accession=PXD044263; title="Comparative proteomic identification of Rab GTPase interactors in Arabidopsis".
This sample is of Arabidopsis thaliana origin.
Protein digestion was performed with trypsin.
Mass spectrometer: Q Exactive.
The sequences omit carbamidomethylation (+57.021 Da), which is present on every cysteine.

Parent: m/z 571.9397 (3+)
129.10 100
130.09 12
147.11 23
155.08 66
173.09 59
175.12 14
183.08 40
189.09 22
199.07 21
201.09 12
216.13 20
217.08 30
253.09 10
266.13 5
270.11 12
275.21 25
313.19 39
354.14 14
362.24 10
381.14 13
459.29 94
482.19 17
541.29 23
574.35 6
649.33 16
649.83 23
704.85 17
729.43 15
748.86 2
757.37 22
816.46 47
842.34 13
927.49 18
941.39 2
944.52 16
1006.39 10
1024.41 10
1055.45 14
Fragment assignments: 129.10 (y1-H2O+), 130.09 (y1-NH3+), 147.11 (y1+), 173.09 (a2+), 183.08 (b2-H2O+), 189.09 (SE-CO internal), 199.07 (SE-H2O internal), 201.09 (b2+), 216.13 (SK internal), 217.08 (SE internal), 253.09 (DH internal), 266.13 (HQ internal), 270.11 (b3-H2O+), 275.21 (y2+), 313.19 (PSK internal), 354.14 (TDH internal), 362.24 (y3+), 459.29 (y4+), 541.29 (y10++), 649.33 (y12++), 649.83 (y12++ isotope), 704.85 (y13-H2O++), 729.43 (y7+), 748.86 (y14-NH3++), 757.37 (y14++), 816.46 (y8+), 927.49 (y9-NH3+), 944.52 (y9+), 1024.41 (b10-H2O+)
Putative IDs:
1. EASETDHQSGVNPSKK, 99%
Modifications: none
Intensity explained: 83%
Cleavages seen: 10 of 15
Measured neutral mass: 1712.797 Da
Order not shown by the fragments: E1-A2, S3-E4, T5-D6, G10-N12